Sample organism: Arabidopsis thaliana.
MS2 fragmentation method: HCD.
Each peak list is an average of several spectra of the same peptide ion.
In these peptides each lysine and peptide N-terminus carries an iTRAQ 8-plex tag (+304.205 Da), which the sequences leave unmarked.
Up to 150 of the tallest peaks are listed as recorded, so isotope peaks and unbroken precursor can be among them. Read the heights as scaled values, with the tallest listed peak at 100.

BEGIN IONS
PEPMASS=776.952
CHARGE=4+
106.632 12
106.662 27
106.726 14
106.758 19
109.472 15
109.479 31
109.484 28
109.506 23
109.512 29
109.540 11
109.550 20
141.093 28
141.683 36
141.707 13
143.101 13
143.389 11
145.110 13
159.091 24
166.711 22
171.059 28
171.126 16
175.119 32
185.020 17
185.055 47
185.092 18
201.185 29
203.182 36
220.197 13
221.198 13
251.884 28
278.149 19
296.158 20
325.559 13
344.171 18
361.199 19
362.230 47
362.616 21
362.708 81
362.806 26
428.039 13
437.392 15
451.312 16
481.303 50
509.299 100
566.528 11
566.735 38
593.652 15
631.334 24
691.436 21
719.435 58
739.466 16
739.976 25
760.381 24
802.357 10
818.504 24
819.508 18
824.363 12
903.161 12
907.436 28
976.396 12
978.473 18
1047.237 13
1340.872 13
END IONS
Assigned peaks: 175.119 -> y1 +R | 361.199 -> y2 +W | 907.436 -> y7 | 978.473 -> y8 +A | 362.230 -> b1 +G | 509.299 -> b2 +F | 719.435 -> b4 +PL | 818.504 -> b5 +V | 739.466 -> b8++ +LNK | 344.171 -> y2-NH3 | 481.303 -> a2 | 691.436 -> a4 | 278.149 -> internal-PPT-H2O | 296.158 -> internal-PPT | 159.091 -> immonium W | 739.976 -> b8++ iso1 | 819.508 -> b5 iso1
Assignment: GFPLVLNKPPTLAGLAFEQAAWR (confidence 99%)
Formula: C133[13C]14H230N36[15N]2O35
Calculated mass: 3103.7796 Da
Matched intensity: 35%
Source protein: Septum site-determining protein minD homolog, chloroplastic (MIND1, Q9MBA2)
Protein positions: 277-299
Species: Arabidopsis thaliana
Residues whose order the peaks leave open: P3-L4, L6-K8, P9-L15, F17-A21